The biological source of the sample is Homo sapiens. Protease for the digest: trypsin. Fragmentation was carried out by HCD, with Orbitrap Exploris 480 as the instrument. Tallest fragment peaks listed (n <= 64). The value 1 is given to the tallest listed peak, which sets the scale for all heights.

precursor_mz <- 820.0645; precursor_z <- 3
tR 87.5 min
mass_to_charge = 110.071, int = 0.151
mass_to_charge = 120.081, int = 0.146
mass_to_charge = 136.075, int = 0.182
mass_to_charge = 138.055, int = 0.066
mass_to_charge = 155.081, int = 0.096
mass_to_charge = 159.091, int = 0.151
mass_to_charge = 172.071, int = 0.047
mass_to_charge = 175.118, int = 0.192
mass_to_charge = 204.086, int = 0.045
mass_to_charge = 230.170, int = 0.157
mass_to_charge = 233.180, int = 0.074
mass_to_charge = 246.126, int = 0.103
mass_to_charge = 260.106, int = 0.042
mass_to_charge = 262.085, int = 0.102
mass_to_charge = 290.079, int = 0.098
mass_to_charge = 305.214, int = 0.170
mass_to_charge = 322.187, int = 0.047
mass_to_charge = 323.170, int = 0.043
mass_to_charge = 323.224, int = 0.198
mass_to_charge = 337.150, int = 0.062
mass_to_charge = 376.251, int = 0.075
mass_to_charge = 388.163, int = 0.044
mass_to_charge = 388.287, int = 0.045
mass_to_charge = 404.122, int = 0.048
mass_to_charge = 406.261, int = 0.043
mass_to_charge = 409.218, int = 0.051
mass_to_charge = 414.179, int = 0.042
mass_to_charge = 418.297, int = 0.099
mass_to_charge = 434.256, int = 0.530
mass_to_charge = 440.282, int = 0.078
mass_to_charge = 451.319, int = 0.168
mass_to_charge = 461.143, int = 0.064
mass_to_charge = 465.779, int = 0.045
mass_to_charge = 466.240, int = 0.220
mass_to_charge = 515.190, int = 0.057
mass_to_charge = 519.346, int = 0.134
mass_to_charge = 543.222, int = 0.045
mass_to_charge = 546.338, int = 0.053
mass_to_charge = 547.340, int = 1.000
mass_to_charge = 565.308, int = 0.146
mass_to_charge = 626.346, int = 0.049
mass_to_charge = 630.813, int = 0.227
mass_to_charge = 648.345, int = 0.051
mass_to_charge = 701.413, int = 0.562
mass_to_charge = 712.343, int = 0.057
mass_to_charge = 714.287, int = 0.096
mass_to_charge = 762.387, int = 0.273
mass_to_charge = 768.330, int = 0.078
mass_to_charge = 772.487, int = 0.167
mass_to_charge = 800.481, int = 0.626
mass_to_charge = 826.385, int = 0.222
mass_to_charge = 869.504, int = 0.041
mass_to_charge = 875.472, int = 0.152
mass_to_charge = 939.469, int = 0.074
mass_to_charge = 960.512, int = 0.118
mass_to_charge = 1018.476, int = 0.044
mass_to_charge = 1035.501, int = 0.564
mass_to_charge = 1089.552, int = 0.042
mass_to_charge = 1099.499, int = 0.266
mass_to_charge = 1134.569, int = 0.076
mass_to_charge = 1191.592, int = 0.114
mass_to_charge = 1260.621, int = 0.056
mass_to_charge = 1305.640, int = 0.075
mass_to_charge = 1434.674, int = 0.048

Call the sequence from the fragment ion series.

The neutral mass of the precursor (m/z 820.0645, 3+) is 2457.172 Da.

y ions, from the C-terminus, starting at water plus a proton (19.018):
y1 175.118: +156.100 = R
y2 322.187: +147.069 = F
y3 409.218: +87.031 = S
y4 466.240: +57.022 = G
y5 565.308: +99.068 = V
y6 712.343: +147.035 = M(+15.99)
y7 826.385: +114.042 = N
y8 939.469: +113.084 = L/I
y9 1099.499: +160.030 = C(+57.02)
Gap from the last y ion to MH+: 1358.68 = a gap that this step does not resolve

b ions in order from the N-terminus, measured from a proton (1.007):
b1 434.256: +433.249 = E with the terminal +304.21
b2 547.340: +113.084 = L/I
b4 701.413: +154.073 = tentatively G + P, order unknown
b5 800.481: +99.068 = V
b6 960.512: +160.031 = C(+57.02)
b7 1089.552: +129.040 = E
b9 1260.621: +171.069 = tentatively G + N, order unknown

The complement of y 1099.499 lies 99.07 from b 1260.621: V

That gives (tmtpro)-EL<154.073>VC(cam)E<171.069>VC(cam)LNM(ox)VGSFR; these steps do not settle the rest. I and L are not distinguished.

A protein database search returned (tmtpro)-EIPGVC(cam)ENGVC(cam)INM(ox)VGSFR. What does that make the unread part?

154.073: PG, 154.074 by calculation
171.069: NG, 171.064 by calculation
Calculated mass 2457.178 Da; observed 2457.172 Da.

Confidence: very high
Interpreted peaks: 120.081 imm(F), 155.081 internal PG, 172.071 internal NG, 175.118 y1, 260.106 internal VC(cam), 262.085 internal NM(ox), 290.079 internal C(cam)E, 305.214 intact tag, 322.187 y2, 388.163 internal C(cam)IN, 404.122 internal C(cam)EN, 406.261 a1, 409.218 y3, 414.179 internal PGVC(cam), 434.256 b1, 461.143 internal C(cam)ENG, 466.240 y4, 519.346 a2, 543.222 internal PGVC(cam)E, 547.340 b2, 565.308 y5, 648.345 y6-CH4SO, 701.413 b4, 712.343 y6, 762.387 y7-CH4SO, 772.487 a5, 800.481 b5, 826.385 y7, 875.472 y8-CH4SO, 939.469 y8, 960.512 b6, 1035.501 y9-CH4SO, 1089.552 b7, 1099.499 y9, 1134.569 y10-CH4SO, 1191.592 y11-CH4SO, 1260.621 b9, 1305.640 y12-CH4SO, 1434.674 y13-CH4SO